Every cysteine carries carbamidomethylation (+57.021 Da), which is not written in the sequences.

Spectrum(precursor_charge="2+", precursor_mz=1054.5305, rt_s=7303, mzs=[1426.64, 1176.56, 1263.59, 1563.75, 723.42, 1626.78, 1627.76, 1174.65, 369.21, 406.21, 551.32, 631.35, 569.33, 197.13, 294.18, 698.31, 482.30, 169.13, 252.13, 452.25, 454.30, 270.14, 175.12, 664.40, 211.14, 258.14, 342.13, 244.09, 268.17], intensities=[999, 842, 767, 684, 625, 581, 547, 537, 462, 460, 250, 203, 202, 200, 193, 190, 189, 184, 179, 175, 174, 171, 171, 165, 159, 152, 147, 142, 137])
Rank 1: LPTAVSLYSPTDEQSIMQK
Posterior probability: 90%
Modifications: none | Calculated monoisotopic mass: 2107.0507 Da | Bond coverage: 7 of 18 | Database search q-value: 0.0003 | Stretches of unproven order: L1-P2, T3-V5, P10-I16, M17-K19
Matched peaks: y3 406.21, y10 1176.56, y11 1263.59, y12 1426.64, y14 1626.78, b2 211.14, b5 482.30, b6 569.33, y2-NH3 258.14, b3-H2O 294.18, b6-H2O 551.32, b7-H2O 664.40, internal-PTA-H2O 252.13, internal-PTA 270.14, internal-PTAV 369.21

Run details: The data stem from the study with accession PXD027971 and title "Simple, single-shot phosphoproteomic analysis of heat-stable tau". Species in the dataset: Macaca mulatta and Rattus norvegicus. Recorded for this sample: material: dorsolateral prefrontal cortex; time: 7 years of age; age group: young; extract: heat-stable fraction, total lysate (unenriched). Enzyme used for proteolysis: trypsin. Acquired on Q Exactive.